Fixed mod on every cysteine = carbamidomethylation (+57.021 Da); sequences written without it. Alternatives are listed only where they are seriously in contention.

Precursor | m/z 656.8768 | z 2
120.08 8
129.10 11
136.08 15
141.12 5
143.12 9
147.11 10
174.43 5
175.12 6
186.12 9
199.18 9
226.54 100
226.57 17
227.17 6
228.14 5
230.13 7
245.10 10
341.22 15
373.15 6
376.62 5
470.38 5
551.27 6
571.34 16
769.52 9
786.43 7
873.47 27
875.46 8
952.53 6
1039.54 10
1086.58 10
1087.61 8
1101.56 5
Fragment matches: 147.11 y1, 786.43 y8, 873.47 y9, 1086.58 y11, 227.17 b2, 341.22 b3, 129.10 y1-H2O, 199.18 a2
First choice: ILNVSGPLDAVSK (90%)
Modified residues: none; Formula: C58H101N15O19; Calculated monoisotopic mass: 1311.7398 Da; Intensity explained: 25%; Bond coverage: 5 of 12; Neutral mass: 1311.739 Da; Residues whose order the peaks leave open: G6-S12

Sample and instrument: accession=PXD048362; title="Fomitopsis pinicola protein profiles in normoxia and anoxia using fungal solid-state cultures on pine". The sample material stems from Fomitopsis pinicola. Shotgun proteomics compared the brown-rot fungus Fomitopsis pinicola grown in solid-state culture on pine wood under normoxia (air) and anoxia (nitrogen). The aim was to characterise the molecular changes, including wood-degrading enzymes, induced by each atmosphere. Proteolysis was carried out with trypsin. Instrument | Orbitrap Exploris 480.